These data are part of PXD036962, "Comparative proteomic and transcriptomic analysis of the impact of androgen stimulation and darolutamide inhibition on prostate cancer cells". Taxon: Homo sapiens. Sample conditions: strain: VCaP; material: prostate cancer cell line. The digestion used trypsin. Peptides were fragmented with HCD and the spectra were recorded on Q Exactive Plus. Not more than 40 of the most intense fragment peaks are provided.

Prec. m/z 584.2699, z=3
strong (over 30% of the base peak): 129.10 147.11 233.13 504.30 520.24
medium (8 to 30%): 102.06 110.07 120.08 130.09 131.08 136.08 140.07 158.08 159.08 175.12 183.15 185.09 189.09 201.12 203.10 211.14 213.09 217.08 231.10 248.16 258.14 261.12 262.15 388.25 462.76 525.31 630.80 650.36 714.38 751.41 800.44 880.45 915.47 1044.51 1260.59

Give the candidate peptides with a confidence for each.
ETPYSEEDFQHLQK
Chance of being right: 0.99

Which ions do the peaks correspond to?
{"102.06": "a1", "110.07": "imm H", "120.08": "imm F", "129.10": "y1-H2O", "130.09": "y1-NH3", "136.08": "imm Y", "147.11": "y1", "203.10": "a2", "213.09": "b2-H2O", "231.10": "b2", "258.14": "y2-NH3", "388.25": "y3", "525.31": "y4", "630.80": "y10++", "800.44": "y6", "915.47": "y7", "1044.51": "y8", "1260.59": "y10"}

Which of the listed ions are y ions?
y1, y3, y4, y6, y7, y8 and y10.

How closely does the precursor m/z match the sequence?
The calculated m/z comes out at 584.2688, for an error of +1.9 ppm.

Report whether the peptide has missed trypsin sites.
No missed cleavages.